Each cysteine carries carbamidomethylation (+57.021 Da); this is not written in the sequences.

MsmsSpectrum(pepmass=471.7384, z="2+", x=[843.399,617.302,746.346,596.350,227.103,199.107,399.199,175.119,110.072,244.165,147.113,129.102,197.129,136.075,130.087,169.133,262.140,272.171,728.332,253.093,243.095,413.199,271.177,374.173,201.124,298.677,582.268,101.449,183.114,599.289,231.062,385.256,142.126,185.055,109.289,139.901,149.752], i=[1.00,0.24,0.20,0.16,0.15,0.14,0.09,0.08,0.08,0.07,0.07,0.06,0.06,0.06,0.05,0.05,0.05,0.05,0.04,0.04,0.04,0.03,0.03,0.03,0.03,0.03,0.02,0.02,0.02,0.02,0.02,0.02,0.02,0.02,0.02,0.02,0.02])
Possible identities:
#1 VPEFAHDK 99%
Chemical formula: C43H63N11O13
Intensity explained: 77%
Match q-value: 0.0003
Neutral mass: 941.462 Da
Termini: one end was not made by the enzyme
Ions assigned:
y7	843.399
y5	617.302
y6	746.346
internal PE	227.103
internal PE-CO	199.107
y3	399.199
Imm-H	110.072
y1	147.113
y1-H2O	129.102
b2	197.129
y1-NH3	130.087
a2	169.133
y2	262.140
y6-H2O	728.332
internal HD	253.093
y7-H2O++	413.199
internal PEF	374.173
internal PEFAH	582.268
y5-H2O	599.289

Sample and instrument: Source species: Danio rerio. Experimental condition: material: larval heads. Proteins were subjected to digestion with trypsin. The spectra were recorded on Q Exactive. Fragment m/z values are singly charged equivalents where a charge could be assigned, and as recorded otherwise.